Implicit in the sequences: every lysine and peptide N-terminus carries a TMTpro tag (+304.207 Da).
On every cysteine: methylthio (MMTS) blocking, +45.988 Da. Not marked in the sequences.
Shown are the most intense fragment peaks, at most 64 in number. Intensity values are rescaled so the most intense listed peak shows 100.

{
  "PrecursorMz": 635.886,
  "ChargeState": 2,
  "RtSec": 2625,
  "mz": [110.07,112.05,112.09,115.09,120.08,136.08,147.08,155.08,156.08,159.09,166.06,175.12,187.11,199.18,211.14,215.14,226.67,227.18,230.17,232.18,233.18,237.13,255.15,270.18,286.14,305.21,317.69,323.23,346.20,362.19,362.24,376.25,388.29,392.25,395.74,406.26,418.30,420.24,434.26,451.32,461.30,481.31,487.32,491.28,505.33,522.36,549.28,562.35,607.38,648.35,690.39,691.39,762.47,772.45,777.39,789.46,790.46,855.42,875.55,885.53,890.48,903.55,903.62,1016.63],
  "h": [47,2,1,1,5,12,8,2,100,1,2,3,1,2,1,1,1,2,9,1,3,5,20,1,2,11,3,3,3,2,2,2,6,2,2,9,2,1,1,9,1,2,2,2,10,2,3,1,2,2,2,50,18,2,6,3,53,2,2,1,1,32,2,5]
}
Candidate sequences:
- TVEGVLIVH, 0.98
Modified residues: only the fixed ones
Monoisotopic mass: 1269.7617 Da
Cleavages seen: 7 of 8
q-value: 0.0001
Protein match: Cleavage and polyadenylation specificity factor subunit 5 (NUDT21, O43809)
Specificity: one end was not made by the enzyme
Residues the ladder does not order: E3-G4
Peak identities: 110.07 = imm H; 156.08 = y1; 199.18 = LI-CO internal; 227.18 = LI internal; 237.13 = y2-H2O; 255.15 = y2; 270.18 = GVL internal; 286.14 = VEG internal; 305.21 = whole tag; 406.26 = b1; 481.31 = y4; 487.32 = b2-H2O; 505.33 = b2; 691.39 = b4; 762.47 = a5; 772.45 = b5-H2O; 790.46 = b5; 875.55 = a6; 885.53 = b6-H2O; 903.55 = b6; 1016.63 = b7

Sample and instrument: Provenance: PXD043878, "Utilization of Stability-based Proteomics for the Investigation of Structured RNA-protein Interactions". The sample was taken from Homo sapiens. Protein cleavage by trypsin. Setup: Orbitrap Exploris 480, HCD.